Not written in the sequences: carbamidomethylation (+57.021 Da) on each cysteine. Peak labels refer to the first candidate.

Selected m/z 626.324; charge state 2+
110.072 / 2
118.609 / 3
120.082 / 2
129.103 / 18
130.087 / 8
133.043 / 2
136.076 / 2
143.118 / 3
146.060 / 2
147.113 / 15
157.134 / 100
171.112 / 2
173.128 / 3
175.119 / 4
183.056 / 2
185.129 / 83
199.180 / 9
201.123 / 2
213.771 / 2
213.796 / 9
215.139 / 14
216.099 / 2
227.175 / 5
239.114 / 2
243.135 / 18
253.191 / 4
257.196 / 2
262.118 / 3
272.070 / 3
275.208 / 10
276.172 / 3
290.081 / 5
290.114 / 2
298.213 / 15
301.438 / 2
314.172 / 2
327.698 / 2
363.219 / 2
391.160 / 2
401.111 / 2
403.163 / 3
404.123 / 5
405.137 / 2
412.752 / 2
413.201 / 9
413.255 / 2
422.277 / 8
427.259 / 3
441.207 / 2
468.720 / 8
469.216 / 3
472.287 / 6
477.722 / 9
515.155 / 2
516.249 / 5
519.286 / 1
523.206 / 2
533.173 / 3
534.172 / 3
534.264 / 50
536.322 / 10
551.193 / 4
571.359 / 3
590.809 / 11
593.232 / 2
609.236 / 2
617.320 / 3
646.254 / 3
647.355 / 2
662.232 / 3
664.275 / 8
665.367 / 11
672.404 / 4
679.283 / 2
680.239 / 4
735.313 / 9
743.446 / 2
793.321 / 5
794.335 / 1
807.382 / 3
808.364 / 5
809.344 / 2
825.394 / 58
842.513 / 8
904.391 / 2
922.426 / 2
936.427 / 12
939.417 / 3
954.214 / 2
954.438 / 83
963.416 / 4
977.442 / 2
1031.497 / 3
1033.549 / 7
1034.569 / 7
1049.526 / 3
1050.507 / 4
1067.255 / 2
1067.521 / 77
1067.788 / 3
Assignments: imm F at 120.08, y1-H2O at 129.10, y1-NH3 at 130.09, imm C(cam) at 133.04, y1 at 147.11, a2 at 157.13, b2 at 185.13, int LL-CO at 199.18, int LE-CO at 215.14, int LL at 227.18, int LE at 243.14, y2-H2O at 257.20, int NF at 262.12, int EC-H2O at 272.07, y2 at 275.21, int FK at 276.17, int EC at 290.08, b3 at 298.21, int ENF at 391.16, int LEC at 403.16, int CEN at 404.12, y6^2+ at 413.20, y3 at 422.28, b4 at 427.26, y7-H2O^2+ at 468.72, y7^2+ at 477.72, int LLEC at 516.25, y8^2+ at 534.26, y4 at 536.32, int CENF at 551.19, y9^2+ at 590.81, p-H2O^2+ at 617.32, y5-H2O at 647.36, y5 at 665.37, y6-H2O at 807.38, y6-NH3 at 808.36, y6 at 825.39, y7-H2O at 936.43, y7 at 954.44, b8 at 977.44, y8 at 1067.52
Assignment: ALLECENFKK (99%)
Modifications: only the fixed ones | Theoretical neutral mass: 1250.6329 Da | Explained intensity: 79% | Bond coverage: 9 of 9 | Neutral mass: 1250.633 Da | Residues the ladder does not order: none

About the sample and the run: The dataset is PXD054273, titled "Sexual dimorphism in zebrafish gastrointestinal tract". The sample analysed here came from Danio rerio. Recorded for this sample: material: gastrointestinal tract. The protease here was trypsin. The spectra come from Q Exactive HF, and fragmentation was by HCD.